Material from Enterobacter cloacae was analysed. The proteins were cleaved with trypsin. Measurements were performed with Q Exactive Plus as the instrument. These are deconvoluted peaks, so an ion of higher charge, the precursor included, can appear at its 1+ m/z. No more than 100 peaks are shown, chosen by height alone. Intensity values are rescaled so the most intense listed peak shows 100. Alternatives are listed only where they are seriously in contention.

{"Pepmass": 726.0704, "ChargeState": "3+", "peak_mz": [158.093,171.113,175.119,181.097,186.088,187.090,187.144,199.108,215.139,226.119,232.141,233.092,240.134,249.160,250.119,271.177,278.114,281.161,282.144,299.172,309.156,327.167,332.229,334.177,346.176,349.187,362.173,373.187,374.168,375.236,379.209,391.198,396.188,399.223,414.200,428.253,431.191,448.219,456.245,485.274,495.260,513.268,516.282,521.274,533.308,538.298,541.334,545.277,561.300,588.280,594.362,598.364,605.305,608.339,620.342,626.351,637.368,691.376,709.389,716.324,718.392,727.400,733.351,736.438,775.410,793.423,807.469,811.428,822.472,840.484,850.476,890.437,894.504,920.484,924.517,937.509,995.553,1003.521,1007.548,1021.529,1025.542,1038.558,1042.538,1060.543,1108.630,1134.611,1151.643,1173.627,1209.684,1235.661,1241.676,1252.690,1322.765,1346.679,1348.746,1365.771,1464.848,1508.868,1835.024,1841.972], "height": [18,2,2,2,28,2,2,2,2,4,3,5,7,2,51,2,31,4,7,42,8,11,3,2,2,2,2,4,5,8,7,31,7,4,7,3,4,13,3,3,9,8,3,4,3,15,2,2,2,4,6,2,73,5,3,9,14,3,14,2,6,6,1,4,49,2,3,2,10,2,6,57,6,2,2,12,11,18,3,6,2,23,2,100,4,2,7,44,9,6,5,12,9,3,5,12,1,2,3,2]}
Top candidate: NAIPTQSVLTITSNVVYGK[Carbamyl]K
Certainty: 0.65
Alternative assignments: NAIPTQSVLTITSNVVYGKK[Carbamyl], 0.20; another sequence or form, 0.15
Annotated peaks, taking the likeliest candidate: 158.093 -> a2; 186.088 -> b2; 187.090 -> b2 13C; 271.177 -> a3; 281.161 -> b3-H2O; 282.144 -> b3-NH3; 299.172 -> b3; 309.156 -> internal PTQ-H2O; 327.167 -> internal PTQ; 375.236 -> y3; 414.200 -> internal PTQS; 428.253 -> internal QSVL; 513.268 -> internal PTQSV; 521.274 -> y4-NH3; 538.298 -> y4; 620.342 -> y5-NH3; 626.351 -> internal PTQSVL; 637.368 -> y5; 736.438 -> y6; 793.423 -> b8-H2O; 811.428 -> b8; 850.476 -> y7; 920.484 -> y8-NH3; 924.517 -> b9; 937.509 -> y8; 1007.548 -> b10-H2O; 1021.529 -> y9-NH3; 1038.558 -> y9; 1134.611 -> y10-NH3; 1151.643 -> y10; 1235.661 -> y11-NH3; 1252.690 -> y11; 1348.746 -> y12-NH3; 1365.771 -> y12; 1464.848 -> y13; 1841.972 -> b18-NH3